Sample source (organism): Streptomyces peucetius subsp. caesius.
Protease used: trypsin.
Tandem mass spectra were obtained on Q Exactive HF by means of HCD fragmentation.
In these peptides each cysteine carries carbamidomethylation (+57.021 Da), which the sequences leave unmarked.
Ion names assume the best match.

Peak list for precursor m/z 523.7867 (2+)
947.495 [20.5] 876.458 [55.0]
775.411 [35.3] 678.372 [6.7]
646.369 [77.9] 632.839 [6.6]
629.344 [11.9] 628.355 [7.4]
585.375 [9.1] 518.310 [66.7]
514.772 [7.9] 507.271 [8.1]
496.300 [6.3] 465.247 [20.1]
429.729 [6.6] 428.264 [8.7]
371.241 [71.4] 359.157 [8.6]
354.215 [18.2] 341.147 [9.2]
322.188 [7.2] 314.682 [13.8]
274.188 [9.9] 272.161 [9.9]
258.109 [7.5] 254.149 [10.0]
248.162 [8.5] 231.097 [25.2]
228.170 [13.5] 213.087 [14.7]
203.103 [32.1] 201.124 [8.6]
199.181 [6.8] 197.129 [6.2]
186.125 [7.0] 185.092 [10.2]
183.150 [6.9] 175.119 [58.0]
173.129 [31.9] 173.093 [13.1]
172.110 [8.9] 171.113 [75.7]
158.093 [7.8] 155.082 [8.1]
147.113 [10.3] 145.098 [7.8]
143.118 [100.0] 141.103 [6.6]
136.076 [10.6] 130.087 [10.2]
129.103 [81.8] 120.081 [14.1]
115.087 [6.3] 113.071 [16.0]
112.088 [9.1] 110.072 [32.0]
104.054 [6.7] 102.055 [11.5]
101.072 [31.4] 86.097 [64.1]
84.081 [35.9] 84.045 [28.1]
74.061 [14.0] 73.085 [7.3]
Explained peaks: imm. T (74.061); imm. E-18 (84.045); imm. Q (101.072); imm. E (102.055); imm. R-17 (112.088); imm. F (120.081); a2 (143.118); int. AT-28 (145.098); int. AT-18 (155.082); y1-17 (158.093); b2 (171.113); int. AT (173.093); y1 (175.119); int. PV (197.129); int. TE-28 (203.103); int. TE-18 (213.087); int. TE (231.097); b3-18 (254.149); int. EQ (258.109); b3 (272.161); y2 (274.188); int. TEQ-18 (341.147); y3-17 (354.215); int. TEQ (359.157); y3 (371.241); y7-18^2 (429.729); y8-18^2 (465.247); y4 (518.310); y5-17 (629.344); y5 (646.369); y6 (775.411); y7 (876.458); y8 (947.495)
Best hit: VATEQFPVR - 99%
Modified residues: none | Molecular formula: C47H75N13O14 | Calculated mass: 1045.5556 Da | Backbone bonds with an ion: 8 of 8 | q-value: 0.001 | Cleavage: one end was not made by the enzyme | Order not shown by the fragments: none